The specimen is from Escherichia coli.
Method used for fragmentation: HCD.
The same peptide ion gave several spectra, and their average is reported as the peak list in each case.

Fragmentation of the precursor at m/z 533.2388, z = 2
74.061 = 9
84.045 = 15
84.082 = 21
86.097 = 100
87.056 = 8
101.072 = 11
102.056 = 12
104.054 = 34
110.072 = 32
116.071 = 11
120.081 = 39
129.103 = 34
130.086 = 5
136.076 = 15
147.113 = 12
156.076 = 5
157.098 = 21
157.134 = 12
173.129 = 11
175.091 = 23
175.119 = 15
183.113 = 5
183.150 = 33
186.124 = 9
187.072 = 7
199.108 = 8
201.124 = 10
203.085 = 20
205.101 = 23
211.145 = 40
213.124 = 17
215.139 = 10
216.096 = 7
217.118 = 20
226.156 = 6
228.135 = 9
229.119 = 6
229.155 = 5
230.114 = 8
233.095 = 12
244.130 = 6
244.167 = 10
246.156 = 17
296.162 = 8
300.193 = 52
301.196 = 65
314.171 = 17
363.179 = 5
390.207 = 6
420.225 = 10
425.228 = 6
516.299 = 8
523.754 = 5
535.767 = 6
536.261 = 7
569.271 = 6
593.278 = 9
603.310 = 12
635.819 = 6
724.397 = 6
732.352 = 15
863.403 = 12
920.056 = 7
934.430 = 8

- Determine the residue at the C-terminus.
  Arginine, i.e. R.

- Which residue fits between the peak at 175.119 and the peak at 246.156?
  Subtraction gives 71.037, which matches the residue mass of alanine (A) (71.037).

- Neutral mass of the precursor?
  A neutral mass of 1064.463 Da follows from (m/z − 1.00728) × 2.

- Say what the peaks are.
  - 175.12: y1 +R
- 246.16: y2 +A
- 603.31: y5 +EID
- 732.35: y6 +E
- 934.43: y8 +AM
- 203.09: b2 +MA
- 175.09: a2
- 84.05: E-H2O immonium
- 86.10: L/I immonium
- 102.06: E immonium
- 104.05: M immonium

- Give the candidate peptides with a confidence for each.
  MAMEEIDAR (confident, 99%)

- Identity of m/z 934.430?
  m/z 934.430: y8, the last 8 residues (AMEEIDAR), charge 1+.

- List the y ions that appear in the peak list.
  y1, y2, y5, y6 and y8.

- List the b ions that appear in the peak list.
  b2.

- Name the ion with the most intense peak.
  The annotation at m/z 86.097 is L/I immonium, which stands for the immonium ion of leucine or isoleucine.